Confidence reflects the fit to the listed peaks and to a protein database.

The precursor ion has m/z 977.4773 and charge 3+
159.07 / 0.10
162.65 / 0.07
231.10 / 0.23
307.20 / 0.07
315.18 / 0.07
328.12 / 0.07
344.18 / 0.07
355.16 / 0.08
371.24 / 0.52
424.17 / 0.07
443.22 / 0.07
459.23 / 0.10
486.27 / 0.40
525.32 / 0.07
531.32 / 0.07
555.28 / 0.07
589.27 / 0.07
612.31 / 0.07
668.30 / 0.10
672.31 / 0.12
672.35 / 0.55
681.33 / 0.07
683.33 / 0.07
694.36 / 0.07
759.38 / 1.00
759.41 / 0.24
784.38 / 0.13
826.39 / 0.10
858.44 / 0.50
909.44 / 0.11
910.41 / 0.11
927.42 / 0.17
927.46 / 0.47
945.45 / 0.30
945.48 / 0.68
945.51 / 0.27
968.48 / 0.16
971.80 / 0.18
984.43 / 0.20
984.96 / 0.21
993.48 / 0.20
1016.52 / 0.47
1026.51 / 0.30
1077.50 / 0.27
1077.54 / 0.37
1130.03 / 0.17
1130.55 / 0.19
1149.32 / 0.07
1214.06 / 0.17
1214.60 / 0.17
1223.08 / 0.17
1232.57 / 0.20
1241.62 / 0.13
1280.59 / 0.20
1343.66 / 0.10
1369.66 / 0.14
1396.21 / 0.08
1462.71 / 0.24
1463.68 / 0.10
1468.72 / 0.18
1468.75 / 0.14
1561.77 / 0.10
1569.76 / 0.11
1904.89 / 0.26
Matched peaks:
y3 371.24
y4 486.27
y5 672.35
y6 759.38
y7 858.44
y8 945.48
y9 1016.52
y11 1232.57
y12++ 681.33
y13 1462.71
y14 1561.77
y17 1904.89
b2 231.10
b3 344.18
b9 927.46
b10 1026.51
b12 1241.62
b13 1369.66
b14 1468.72
b15 1569.76
y11-H2O 1214.60
y12-H2O++ 672.31
y18-H2O++ 993.48
b9-H2O 909.44
b9-NH3 910.41
p-NH3+++ 971.80
int AS 159.07
Proposed peptides:
* TEIDGPTNVVTNQVTEDTASVSWDPVR 99%
Molecular formula: C124H196N34O48
Calculated monoisotopic mass: 2929.3941 Da
Precursor error: +5.4 ppm
Intensity explained: 61%
Backbone bonds with an ion: 16 of 26
Residues whose order the peaks leave open: T1-E2, D4-V9, T11-N12, D17-T18, P25-R27

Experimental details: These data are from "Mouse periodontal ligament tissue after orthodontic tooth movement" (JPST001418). The biological source of the sample is Mus musculus. The sample: strain: C57BL/6J; material: periodontal ligament, mesial side (compression); treatment: none (contralateral control molar); time: 14 days. The protease here was trypsin. The spectra were recorded on TripleTOF 5600.